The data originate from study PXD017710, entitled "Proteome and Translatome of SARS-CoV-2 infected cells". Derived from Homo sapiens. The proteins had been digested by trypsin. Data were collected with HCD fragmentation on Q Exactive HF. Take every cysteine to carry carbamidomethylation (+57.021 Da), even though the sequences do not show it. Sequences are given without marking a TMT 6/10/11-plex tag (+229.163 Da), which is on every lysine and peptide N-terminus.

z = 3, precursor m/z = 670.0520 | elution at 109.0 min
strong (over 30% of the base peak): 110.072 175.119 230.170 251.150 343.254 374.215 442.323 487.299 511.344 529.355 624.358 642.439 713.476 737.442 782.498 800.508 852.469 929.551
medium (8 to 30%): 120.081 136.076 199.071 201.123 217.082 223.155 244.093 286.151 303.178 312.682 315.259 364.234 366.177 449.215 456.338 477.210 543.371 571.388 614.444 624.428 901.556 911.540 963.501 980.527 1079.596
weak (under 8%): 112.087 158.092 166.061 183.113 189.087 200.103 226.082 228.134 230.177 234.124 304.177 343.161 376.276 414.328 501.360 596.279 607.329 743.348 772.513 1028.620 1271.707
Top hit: LVSLASEVQDLHLAQR (99%)
Precursor error: +1.3 ppm
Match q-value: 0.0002
Protein: Membrane-bound acylglycerophosphatidylinositol O-acyltransferase MBOAT7 (MBOAT7, Q96N66)
Location: 112-127
Organism: Homo sapiens
Observed mass: 2007.134 Da
Residues whose order the peaks leave open: none
Fragment assignments: immonium H 110.072, immonium R-NH3 112.087, y1-NH3 158.092, y1 175.119, internal-SL-H2O 183.113, internal-SE-CO 189.087, internal-SE-H2O 199.071, internal-AQ 200.103, internal-SL 201.123, internal-SE 217.082, internal-LH-CO 223.155, internal-VQ 228.134, cleaved tag 230.170, internal-QD 244.093, internal-LH 251.150, y2-NH3 286.151, y2 303.178, y5^2+ 312.682, a1 315.259, internal-VQD 343.161, b1 343.254, internal-LHL 364.234, internal-DLH 366.177, y3 374.215, a2 414.328, b2 442.323, y4 487.299, a3 501.360, b3-H2O 511.344, b3 529.355, y5-NH3 607.329, a4 614.444, y5 624.358, b4-H2O 624.428, b4 642.439, b5 713.476, y6 737.442, a6 772.513, b6-H2O 782.498, b6 800.508, y7 852.469, a7 901.556, b7-H2O 911.540, b7 929.551, y8-NH3 963.501, y8 980.527, b8 1028.620, y9 1079.596, b10 1271.707